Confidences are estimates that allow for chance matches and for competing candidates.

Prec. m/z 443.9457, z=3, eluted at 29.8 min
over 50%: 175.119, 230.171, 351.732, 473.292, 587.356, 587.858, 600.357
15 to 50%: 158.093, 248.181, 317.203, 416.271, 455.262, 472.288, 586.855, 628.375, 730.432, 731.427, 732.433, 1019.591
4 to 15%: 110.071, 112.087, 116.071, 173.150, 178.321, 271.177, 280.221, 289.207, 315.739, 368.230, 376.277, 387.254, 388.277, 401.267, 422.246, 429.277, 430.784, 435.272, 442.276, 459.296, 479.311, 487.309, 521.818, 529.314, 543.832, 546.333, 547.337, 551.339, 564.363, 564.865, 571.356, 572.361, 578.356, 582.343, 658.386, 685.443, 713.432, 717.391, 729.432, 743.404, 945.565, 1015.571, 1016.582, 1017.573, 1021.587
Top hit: [TMT6plex]-K[TMT6plex]DVSGPLR
Match probability: 0.99
Molecular formula: C53[13C]8H106N14[15N]2O16 | Mass error: -2.2 ppm | Matched intensity: 38% | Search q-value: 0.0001 | Taxon: Homo sapiens
Labelled peaks: imm. R-NH3 at 112.09, y1-NH3 at 158.09, y1 at 175.12, whole tag at 230.17, y2-NH3 at 271.18, b2++ at 351.73, y3-NH3 at 368.23, b3++ at 401.27, y4 at 442.28, b5++ at 473.29, b6++ at 521.82, y5 at 529.31, b7++ at 578.36, y6 at 628.38, y7 at 743.40, b5 at 945.57

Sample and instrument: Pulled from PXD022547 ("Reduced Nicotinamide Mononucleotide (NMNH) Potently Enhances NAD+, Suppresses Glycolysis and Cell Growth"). Sample species: Homo sapiens. Enzyme: trypsin. Instrument = Orbitrap Fusion Lumos; fragmentation = HCD.